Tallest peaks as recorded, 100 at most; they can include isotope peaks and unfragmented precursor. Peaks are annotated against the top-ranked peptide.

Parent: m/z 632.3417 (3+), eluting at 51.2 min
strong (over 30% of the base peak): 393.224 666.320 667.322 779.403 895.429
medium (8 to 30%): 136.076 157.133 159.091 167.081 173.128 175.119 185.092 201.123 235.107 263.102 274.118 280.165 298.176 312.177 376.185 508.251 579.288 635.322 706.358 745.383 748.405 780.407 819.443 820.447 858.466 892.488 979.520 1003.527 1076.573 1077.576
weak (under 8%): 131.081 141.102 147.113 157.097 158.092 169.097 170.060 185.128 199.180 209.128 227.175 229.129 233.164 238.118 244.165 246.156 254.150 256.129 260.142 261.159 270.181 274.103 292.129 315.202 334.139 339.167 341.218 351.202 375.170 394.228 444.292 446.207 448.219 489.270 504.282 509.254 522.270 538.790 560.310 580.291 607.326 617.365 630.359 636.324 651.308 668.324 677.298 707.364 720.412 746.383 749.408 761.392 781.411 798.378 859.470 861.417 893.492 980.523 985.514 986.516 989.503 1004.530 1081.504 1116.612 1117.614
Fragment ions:
ion	m/z
y1 +R	175.12
y2 +A	246.16
y3 +F	393.22
y4 +D	508.25
y5 +A	579.29
y6 +S	666.32
y7 +L	779.40
y8 +I	892.49
y9 +S	979.52
y10 +P	1076.57
y10 2+	538.79
b2 +MK	260.14
b3 +D	375.17
b5 +FL	635.32
b6 +I	748.41
b7 +A	819.44
b9 +PS	1003.53
b10 +I	1116.61
y1-NH3	158.09
y2-NH3	229.13
y7-H2O	761.39
b9-H2O	985.51
a5	607.33
a6	720.41
int. AP-CO	141.10
int. PS-CO	157.10
int. IA-CO	157.13
int. PS-H2O	167.08
int. AP	169.10
int. SI-CO	173.13
int. PS	185.09
int. IA	185.13
int. LI-CO	199.18
int. SI	201.12
int. LI	227.18
int. FL-CO	233.16
int. DF-CO	235.11
int. APS-H2O	238.12
int. APS	256.13
int. FL	261.16
int. DF	263.10
int. SAD	274.10
int. PSI-H2O	280.17
int. PSI	298.18
int. ADF	334.14
int. DFL	376.19
int. DFLI	489.27
int. KDFL	504.28
y3 isotope	394.23
y4 isotope	509.25
y5 isotope	580.29
b5 isotope	636.32
y6 isotope	667.32
y6 2nd isotope	668.32
b6 isotope	749.41
y7 isotope	780.41
y7 2nd isotope	781.41
b7 isotope	820.45
y8 isotope	893.49
y9 isotope	980.52
b9-H2O isotope	986.52
b9 isotope	1004.53
y10 isotope	1077.58
b10 isotope	1117.61
Peptide call: MKDFLIAPSILSADFAR
Certainty: confident
Elemental formula: C87H139N21O24S
Mass error: +0.5 ppm
Explained intensity: 76%
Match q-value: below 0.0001
Source protein: Ribulose-phosphate 3-epimerase (rpe, B6EM47)
Position in protein: 1-17
Taxon: Aliivibrio salmonicida
Measured neutral mass: 1894.003 Da
Order not shown by the fragments: M1-K2, F4-L5

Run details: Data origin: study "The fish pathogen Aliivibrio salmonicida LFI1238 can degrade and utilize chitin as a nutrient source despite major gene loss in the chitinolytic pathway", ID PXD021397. The sample was obtained from Aliivibrio salmonicida LFI1238. Sample details: strain: LFI1238; medium: minimal medium with 1% beta-chitin as sole carbon source; time: mid-exponential phase. Cleavage enzyme: trypsin. Fragment spectra were generated by HCD and measured on Q Exactive.